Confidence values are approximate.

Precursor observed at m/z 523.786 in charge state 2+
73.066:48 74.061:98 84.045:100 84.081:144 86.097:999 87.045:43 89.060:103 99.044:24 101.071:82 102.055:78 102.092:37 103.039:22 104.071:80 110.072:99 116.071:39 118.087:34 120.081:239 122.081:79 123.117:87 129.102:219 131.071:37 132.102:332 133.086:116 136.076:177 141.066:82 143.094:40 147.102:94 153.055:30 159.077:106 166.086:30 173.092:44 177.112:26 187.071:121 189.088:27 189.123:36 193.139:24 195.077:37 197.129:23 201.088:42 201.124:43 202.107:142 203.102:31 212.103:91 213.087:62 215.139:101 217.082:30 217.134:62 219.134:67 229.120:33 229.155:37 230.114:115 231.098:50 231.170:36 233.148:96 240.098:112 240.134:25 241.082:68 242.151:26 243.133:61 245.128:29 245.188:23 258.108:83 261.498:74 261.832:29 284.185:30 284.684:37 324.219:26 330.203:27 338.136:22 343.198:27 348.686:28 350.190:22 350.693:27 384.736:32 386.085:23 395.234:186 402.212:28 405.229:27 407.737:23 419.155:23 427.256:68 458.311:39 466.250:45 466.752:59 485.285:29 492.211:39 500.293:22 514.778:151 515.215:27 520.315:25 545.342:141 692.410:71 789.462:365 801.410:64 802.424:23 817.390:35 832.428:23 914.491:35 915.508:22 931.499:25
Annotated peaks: L/I immonium at 86.097; y7 at 789.462; y1 at 132.102; F immonium at 120.081; y7++ at 395.234; parent-H2O++ at 514.778; y5 at 545.342; a2 at 230.114; b2-H2O at 240.098; int(SA) at 159.077; E-H2O immonium at 84.045; b2 at 258.108; a1 at 101.071; int(SA-H2O) at 141.066; E immonium at 102.055; y6 at 692.410; b2-NH3 at 241.082; int(PF-CO) at 217.134; y4 at 458.311; y2 at 231.170; int(PF) at 245.128; b3-NH3 at 338.136
ID: QEPFSARVL
Match probability: 99%
Other contenders: none found
Modified residues: none
Theoretical neutral mass: 1045.5556 Da
Backbone bonds with an ion: 6 of 8
Order not shown by the fragments: Q1-E2, A6-R7

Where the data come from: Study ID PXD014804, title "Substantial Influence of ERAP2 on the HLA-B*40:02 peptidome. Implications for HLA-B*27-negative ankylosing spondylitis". Species: Homo sapiens. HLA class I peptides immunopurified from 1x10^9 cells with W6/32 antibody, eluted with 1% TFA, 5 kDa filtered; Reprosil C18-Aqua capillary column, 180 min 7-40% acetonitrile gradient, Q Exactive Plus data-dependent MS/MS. The samples were not digested with a protease. Dissociation method: HCD.